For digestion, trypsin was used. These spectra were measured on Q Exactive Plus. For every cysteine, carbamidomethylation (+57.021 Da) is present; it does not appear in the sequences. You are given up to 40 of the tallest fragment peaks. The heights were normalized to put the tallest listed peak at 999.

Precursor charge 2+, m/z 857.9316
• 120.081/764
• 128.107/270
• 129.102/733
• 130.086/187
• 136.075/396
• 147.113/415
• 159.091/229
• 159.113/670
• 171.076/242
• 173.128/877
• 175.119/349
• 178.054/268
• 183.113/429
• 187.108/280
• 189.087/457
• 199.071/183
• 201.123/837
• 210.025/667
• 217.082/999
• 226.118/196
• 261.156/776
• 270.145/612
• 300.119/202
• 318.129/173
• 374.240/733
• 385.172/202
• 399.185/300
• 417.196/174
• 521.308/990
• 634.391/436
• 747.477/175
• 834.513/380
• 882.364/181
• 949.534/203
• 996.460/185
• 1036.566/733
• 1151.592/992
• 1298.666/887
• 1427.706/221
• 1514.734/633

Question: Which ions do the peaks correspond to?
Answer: 147.113 [y1 +K], 261.156 [y2 +N], 374.240 [y3 +L], 521.308 [y4 +F], 634.391 [y5 +L], 747.477 [y6 +L], 834.513 [y7 +S], 949.534 [y8 +D], 1036.566 [y9 +S], 1151.592 [y10 +D], 1298.666 [y11 +F], 1427.706 [y12 +E], 1514.734 [y13 +S], 201.123 [b2 +VT], 417.196 [b4 +SE], 129.102 [y1-18], 130.086 [y1-17], 183.113 [b2-18], 270.145 [b3-18], 399.185 [b4-18], 173.128 [a2], 171.076 [TS-18 internal], 189.087 [TS internal], 199.071 [SE-18 internal], 217.082 [SE internal], 300.119 [TSE-18 internal], 318.129 [TSE internal], 120.081 [immonium F]

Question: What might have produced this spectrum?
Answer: VTSEFDSDSLLFLNK, 0.99

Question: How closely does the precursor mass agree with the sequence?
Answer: We calculate m/z 857.9303, so the error is +1.5 ppm.

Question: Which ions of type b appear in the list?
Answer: b2 and b4.

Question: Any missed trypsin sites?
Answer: None were missed.

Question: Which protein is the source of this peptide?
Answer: Outer envelope pore protein 37, chloroplastic (OEP37, O80565), residues 57 to 71 (shared; other genes: 1).